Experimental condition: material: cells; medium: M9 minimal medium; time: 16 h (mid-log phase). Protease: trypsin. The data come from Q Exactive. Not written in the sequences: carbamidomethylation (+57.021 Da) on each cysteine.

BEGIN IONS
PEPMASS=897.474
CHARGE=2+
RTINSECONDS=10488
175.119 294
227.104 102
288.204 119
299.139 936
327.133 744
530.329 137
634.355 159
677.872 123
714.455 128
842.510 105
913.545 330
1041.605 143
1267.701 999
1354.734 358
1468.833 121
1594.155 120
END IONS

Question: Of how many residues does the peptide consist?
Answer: Number of residues: 15.

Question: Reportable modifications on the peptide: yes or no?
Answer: Nope.

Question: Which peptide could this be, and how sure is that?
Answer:
* YYLSPEQAQAILELR | almost certain, 99%

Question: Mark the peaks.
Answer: 175.12 -> y1 | 227.10 -> internal PE | 288.20 -> y2 | 299.14 -> a2 | 327.13 -> b2 | 530.33 -> y4 | 634.36 -> y11++ | 677.87 -> y12++ | 714.46 -> y6 | 842.51 -> y7 | 913.55 -> y8 | 1041.61 -> y9 | 1267.70 -> y11 | 1354.73 -> y12

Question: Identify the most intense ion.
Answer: For m/z 1267.701, the assignment is y11: the last 11 residues (PEQAQAILELR), charge 1+.

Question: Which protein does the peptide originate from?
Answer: DNA gyrase subunit A (gyrA, P48372), residues 449 to 463.

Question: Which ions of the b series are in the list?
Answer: b2.